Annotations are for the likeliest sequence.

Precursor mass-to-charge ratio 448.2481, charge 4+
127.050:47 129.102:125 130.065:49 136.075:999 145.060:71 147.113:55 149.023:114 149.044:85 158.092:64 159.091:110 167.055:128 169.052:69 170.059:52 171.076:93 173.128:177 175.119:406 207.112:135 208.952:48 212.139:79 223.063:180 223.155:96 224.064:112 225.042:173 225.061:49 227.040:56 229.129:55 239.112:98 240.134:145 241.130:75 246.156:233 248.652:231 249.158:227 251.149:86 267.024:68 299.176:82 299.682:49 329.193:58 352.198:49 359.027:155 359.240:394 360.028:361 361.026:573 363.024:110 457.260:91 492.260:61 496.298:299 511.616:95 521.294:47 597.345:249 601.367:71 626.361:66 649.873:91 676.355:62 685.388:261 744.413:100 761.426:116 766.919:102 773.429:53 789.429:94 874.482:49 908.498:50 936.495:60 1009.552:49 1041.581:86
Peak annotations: {"175.119": "y1 +R", "246.156": "y2 +A", "359.240": "y3 +I", "496.298": "y4 +H", "248.652": "y4(2+)", "597.345": "y5 +T", "299.176": "y5(2+)", "744.413": "y6 +F", "1041.581": "y9 +PSL", "521.294": "y9(2+)", "649.873": "y11(2+) +TR", "685.388": "y12(2+) +A", "457.260": "y12(3+)", "766.919": "y13(2+) +Y", "511.616": "y13(3+)", "145.060": "b2 +GS", "158.092": "y1-NH3", "229.129": "y2-NH3", "127.050": "b2-H2O", "240.134": "b3-H2O", "223.155": "int(HI-CO)", "239.112": "int(TH)", "251.149": "int(HI)", "329.193": "int(ATR)", "352.198": "int(THI)", "136.075": "imm Y"}
Sequence: GSLYATRPSLFTHIAR
Confidence: 0.99
PTMs: none
Formula: C81H128N24O22
Calculated mass: 1788.9635 Da
Matched intensity: 52%
Cleavages seen: 11 of 15
Neutral mass: 1788.963 Da
Order not shown by the fragments: G1-S2, T6-R7, P8-L10

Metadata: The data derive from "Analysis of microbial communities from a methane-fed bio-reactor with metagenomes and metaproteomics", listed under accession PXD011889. Sample conditions: organism: bioreactor microbial community (Methylocystis, Pseudoxanthomonas, Meiothermus); treatment: methane with selenate as electron acceptor. Enzyme used for proteolysis: trypsin. The spectra come from Q Exactive Plus, and fragmentation was by HCD.